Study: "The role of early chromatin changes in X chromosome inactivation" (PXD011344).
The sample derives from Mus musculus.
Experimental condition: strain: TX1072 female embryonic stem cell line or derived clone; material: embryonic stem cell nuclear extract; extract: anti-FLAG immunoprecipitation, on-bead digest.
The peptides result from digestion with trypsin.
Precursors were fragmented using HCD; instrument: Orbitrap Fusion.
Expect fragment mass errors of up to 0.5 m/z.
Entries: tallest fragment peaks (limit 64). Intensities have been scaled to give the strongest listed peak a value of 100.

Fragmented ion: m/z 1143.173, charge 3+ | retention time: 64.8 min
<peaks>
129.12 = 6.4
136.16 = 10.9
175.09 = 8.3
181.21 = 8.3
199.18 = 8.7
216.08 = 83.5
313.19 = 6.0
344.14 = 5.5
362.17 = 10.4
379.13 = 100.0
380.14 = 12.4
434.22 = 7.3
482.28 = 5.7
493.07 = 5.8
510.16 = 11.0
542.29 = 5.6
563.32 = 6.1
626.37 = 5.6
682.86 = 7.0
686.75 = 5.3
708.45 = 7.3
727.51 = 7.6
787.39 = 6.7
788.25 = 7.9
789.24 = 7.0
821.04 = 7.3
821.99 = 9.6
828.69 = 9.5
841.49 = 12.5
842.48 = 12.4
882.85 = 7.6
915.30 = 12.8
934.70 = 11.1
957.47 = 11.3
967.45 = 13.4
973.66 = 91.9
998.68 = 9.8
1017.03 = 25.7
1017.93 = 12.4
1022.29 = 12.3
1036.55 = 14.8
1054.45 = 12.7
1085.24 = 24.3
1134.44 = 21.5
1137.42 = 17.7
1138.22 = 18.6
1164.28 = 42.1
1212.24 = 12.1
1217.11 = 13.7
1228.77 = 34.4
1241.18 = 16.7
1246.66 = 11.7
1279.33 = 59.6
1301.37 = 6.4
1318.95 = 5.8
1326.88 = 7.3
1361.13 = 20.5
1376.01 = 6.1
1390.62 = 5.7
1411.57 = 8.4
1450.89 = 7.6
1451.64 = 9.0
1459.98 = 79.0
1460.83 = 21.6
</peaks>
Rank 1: SQYMPTYTESAATYMEHERDCYIPTVQGR
Conf.: probable, 90%
Next best: none found
Formula: C147H219N39O50S3
Share of listed intensity explained: 61%
Backbone bonds with an ion: 11 of 28
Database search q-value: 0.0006
Protein: BCLAF1 and THRAP3 family member 3 (Bclaf3, A2AG58)
Precursor neutral mass: 3426.497 Da
Fragment assignments: 379.13: b3, 973.66: y25^3, 216.08: b2, 1459.98: y25^2, 1279.33: y22^2, 1164.28: y20^2, 1228.77: y21^2, 1085.24: y18^2 or b28^3, 1134.44: y10-NH3, 1137.42: p-H2O^3, 1036.55: y9, 380.14: b3 13C, 510.16: b4, 136.16: immonium Y, 362.17: b3-NH3, 199.18: b2-NH3, 1411.57: y24^2, 175.09: y1, 708.45: b6, 787.39: y13^2, 493.07: b4-NH3, 482.28: a4, 542.29: y5-H2O